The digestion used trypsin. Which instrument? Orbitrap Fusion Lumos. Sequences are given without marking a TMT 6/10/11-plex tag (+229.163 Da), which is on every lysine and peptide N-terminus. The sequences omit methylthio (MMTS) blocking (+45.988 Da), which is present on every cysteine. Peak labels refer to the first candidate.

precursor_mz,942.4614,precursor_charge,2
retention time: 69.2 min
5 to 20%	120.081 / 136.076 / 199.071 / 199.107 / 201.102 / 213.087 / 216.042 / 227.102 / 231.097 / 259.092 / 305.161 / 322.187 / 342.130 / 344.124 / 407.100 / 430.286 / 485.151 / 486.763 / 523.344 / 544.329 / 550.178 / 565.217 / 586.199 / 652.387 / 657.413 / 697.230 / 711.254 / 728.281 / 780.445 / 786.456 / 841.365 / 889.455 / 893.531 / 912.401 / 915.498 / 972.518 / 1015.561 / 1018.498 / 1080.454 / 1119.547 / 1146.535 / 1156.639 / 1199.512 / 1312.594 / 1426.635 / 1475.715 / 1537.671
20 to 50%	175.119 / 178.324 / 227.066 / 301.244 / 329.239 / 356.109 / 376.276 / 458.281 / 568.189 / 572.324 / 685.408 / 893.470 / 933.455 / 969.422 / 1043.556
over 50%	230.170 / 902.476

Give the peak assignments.
- 120.081: imm F
- 136.076: imm Y
- 175.119: y1+
- 213.087: internal-TE-H2O
- 216.042: imm Y(ph)
- 230.170: intact tag
- 231.097: internal-TE
- 301.244: a1+
- 305.161: y2-NH3+
- 322.187: y2+
- 329.239: b1+
- 407.100: internal-YY[Phospho]
- 430.286: a2+
- 458.281: b2+
- 544.329: a3+
- 565.217: y3+
- 572.324: b3+
- 657.413: a4+
- 685.408: b4+
- 711.254: y4-NH3+
- 728.281: y4+
- 786.456: b5+
- 841.365: y5+
- 893.470: precursor-H3PO4++
- 912.401: y6+
- 915.498: b6+
- 933.455: precursor-H2O++
- 969.422: y7+
- 972.518: b7+
- 1015.561: a8+
- 1043.556: b8+
- 1080.454: y8-H2O+
- 1156.639: b9+
- 1199.512: y9+
- 1312.594: y10+
- 1426.635: y11+
- 1537.671: y12-H2O+

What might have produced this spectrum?
VENLTEGAIYY[Phospho]FR
Assignment confidence: very strong, 98%
Other possibilities: none